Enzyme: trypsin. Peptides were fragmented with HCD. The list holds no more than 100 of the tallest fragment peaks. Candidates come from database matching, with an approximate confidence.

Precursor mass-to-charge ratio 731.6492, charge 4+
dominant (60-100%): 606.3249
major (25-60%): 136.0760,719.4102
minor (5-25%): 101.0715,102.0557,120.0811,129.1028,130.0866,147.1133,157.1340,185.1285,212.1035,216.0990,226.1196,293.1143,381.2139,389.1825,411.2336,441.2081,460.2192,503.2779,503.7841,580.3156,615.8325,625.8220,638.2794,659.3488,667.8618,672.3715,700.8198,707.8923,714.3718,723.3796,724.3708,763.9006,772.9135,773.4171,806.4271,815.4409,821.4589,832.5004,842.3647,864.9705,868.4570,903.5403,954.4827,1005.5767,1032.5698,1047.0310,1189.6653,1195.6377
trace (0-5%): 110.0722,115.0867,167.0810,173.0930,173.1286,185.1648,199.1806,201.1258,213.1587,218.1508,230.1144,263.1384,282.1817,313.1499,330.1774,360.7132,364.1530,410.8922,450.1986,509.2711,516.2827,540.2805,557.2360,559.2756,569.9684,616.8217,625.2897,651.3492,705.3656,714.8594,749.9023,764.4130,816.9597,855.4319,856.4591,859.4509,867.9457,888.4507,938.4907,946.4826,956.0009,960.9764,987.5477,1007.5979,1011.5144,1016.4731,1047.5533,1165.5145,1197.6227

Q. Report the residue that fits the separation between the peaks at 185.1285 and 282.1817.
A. The residue mass of proline (P) is 97.0528, which matches the gap of 97.0532.

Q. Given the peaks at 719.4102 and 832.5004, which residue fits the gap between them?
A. Peak-to-peak difference 113.0902; matches leucine or isoleucine (L/I), residue mass 113.0841.

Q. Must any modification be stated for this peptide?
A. No modification to report.

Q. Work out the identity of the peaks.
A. immonium Q (101.07); immonium E (102.06); y_1-H2O (129.10); y_1-NH3 (130.09); immonium Y (136.08); y_1 (147.11); a_2 (157.13); int. AT (173.09); b_2 (185.13); y_2-NH3 (201.13); int. PN (212.10); int. SQ (216.10); y_2 (218.15); int. PQ (226.12); int. VY (263.14); b_3 (282.18); int. YE (293.11); int. SPGA (313.15); int. YEA (364.15); y_3 (381.21); int. PQY (389.18); int. PGASQ (441.21); int. PQYA (460.22); y_4 (509.27); int. PGASQV (540.28); y_5 (606.32); b_14^2 (672.37); b_15^2 (707.89); y_6 (719.41); b_17-H2O^2 (806.43); b_17^2 (815.44); y_7 (832.50); b_18-NH3^2 (856.46); y_16-NH3^2 (859.45); b_18^2 (864.97); y_16^2 (867.95); y_8 (903.54); b_10 (1005.58); y_9 (1032.57); b_12 (1189.67); y_10 (1195.64)

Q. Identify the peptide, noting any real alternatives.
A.
- LAPNPRLAATPSPGASQVYEALLPQYAK, very strong